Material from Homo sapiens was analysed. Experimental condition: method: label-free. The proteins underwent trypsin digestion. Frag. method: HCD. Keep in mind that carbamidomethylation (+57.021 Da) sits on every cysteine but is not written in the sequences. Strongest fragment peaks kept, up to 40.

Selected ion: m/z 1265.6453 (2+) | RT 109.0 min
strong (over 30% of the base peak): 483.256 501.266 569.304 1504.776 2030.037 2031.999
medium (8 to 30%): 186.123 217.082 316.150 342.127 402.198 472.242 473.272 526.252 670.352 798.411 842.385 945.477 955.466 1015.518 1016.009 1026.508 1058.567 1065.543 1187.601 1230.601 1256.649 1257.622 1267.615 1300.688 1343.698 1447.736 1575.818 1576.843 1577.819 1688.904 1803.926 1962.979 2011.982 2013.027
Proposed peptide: GKSEVPEDLAGFIELFQTPSHTK (prob. 0.99)
Mods: none
Elemental formula: C114H176N28O37
Calculated mass: 2529.2751 Da
Error: +0.4 ppm
Backbone bonds with an ion: 15 of 22
Species: Homo sapiens
Neutral mass: 2529.276 Da
Residues the ladder does not order: G1-K2, S3-E4, P6-E7, P19-K23
Fragment assignments: 569.304 y(5), 670.352 y(6), 798.411 y(7), 945.477 y(8), 1058.567 y(9), 1187.601 y(10), 1300.688 y(11), 1447.736 y(12), 1504.776 y(13), 1575.818 y(14), 1688.904 y(15), 1803.926 y(16), 2030.037 y(18), 1015.518 y(18)++, 186.123 b(2), 402.198 b(4), 501.266 b(5), 842.385 b(8), 955.466 b(9), 1026.508 b(10), 1230.601 b(12), 1343.698 b(13), 2011.982 y(18)-H2O, 483.256 b(5)-H2O, 473.272 a(5), 1256.649 precursor-H2O++, 217.082 int(SE), 316.150 int(SEV), 342.127 int(PED), 526.252 int(PEDLA)